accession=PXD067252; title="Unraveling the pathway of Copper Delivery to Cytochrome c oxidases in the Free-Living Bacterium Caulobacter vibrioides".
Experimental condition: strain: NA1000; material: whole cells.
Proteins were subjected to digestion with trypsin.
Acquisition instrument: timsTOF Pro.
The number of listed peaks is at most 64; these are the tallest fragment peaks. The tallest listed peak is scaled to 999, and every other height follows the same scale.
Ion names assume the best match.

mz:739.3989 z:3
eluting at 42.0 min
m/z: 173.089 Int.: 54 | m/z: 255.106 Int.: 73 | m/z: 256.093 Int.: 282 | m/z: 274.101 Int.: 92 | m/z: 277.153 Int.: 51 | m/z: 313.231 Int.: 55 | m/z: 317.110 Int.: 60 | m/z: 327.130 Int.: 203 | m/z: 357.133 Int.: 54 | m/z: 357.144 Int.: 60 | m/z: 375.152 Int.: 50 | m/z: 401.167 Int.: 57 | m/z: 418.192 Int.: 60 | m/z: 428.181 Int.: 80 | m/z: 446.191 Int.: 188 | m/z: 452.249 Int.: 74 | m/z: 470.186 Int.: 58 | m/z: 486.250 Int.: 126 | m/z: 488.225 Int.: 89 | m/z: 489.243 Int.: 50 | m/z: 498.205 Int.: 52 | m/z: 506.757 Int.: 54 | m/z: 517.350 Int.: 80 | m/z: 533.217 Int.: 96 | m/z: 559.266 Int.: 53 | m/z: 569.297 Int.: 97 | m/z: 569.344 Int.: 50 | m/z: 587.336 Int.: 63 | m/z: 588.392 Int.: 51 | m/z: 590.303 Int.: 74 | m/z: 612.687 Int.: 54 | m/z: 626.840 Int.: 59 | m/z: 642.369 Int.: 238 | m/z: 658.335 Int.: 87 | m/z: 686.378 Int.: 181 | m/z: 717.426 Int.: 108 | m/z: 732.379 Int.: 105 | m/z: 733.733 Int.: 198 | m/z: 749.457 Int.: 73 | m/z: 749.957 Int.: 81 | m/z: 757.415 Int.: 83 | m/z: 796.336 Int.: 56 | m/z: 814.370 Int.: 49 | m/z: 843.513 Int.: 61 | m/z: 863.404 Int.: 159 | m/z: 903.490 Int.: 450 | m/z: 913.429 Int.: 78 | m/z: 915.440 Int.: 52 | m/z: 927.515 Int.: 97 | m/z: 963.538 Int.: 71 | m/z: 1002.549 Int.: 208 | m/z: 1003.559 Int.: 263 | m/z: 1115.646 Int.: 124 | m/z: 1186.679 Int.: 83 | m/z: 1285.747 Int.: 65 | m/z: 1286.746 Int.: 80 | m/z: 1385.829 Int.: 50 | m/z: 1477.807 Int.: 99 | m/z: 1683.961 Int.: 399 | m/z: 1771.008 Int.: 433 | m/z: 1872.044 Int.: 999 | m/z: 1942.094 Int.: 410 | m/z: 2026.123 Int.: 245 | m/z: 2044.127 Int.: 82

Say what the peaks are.
b3-H2O 256.093, b3 274.101, b4-H2O 327.130, int. TSGE 375.152, a5 418.192, b5-H2O 428.181, b5 446.191, y8 2+ 452.249, y4 517.350, b6 533.217, y5 588.392, y6 717.426, prec-NH3 3+ 733.733, y14 2+ 749.457, y14 2+ iso1 749.957, b9-H2O 814.370, y8 903.490, b10-H2O 913.429, y18-H2O 2+ 927.515, y19-NH3 2+ 963.538, y9 1002.549, y10 1115.646, y11 1186.679, y12 1285.747, y12 iso1 1286.746, y16 1683.961, y17 1771.008, y18 1872.044, y20-H2O 2026.123, y20 2044.127

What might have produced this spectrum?
  GDTATSGEIVVALVGEEATLKR - 99%

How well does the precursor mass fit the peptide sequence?
Compared with the calculated m/z (739.3971), the error amounts to +2.4 ppm.

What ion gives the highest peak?
Peak at m/z 1872.044, assigned y18: the last 18 residues (TSGEIVVALVGEEATLKR), charge 1+.

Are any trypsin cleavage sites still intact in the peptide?
Missed cleavages: 1; C-terminal to K21.